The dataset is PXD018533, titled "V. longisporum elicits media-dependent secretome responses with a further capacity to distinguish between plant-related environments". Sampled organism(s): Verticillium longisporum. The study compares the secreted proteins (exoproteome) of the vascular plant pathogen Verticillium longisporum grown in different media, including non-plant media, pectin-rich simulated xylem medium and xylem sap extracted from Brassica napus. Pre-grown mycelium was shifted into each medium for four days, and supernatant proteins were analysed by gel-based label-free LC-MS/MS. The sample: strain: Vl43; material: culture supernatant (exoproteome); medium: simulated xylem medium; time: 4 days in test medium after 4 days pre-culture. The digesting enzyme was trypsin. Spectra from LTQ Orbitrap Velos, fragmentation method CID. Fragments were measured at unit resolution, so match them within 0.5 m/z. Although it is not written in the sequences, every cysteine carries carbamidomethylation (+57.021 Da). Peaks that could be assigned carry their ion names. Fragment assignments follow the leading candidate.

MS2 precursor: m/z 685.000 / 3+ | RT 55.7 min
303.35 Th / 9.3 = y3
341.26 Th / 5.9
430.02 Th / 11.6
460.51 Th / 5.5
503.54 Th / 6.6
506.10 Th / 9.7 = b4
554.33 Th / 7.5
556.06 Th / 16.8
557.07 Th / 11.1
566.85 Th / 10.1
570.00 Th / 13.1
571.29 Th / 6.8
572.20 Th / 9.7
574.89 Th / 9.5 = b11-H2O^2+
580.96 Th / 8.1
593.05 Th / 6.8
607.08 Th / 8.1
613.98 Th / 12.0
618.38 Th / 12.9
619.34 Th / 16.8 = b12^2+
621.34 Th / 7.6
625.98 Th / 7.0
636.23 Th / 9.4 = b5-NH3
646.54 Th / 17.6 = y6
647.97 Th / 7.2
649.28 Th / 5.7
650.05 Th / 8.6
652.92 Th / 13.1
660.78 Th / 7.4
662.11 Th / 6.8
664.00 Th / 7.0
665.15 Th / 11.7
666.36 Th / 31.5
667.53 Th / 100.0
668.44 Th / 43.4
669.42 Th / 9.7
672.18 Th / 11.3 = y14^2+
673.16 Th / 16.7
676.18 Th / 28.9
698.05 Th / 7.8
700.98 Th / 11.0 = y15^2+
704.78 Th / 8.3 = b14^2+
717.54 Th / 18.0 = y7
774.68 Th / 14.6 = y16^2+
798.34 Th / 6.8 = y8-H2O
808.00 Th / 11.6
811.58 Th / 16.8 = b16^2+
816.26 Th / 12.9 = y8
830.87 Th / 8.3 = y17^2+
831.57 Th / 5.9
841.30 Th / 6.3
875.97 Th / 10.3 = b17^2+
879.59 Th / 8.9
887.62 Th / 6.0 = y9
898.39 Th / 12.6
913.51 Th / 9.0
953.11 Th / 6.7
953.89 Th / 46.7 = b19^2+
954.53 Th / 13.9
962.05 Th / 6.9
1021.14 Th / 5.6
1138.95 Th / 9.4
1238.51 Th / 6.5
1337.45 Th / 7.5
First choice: DNYLFGGVNDAAVAE[Methyl]AEGVK
Chance of being right: 80%
Next best: DNYLFGGVNDAAVAEAE[Methyl]GVK, probability 10%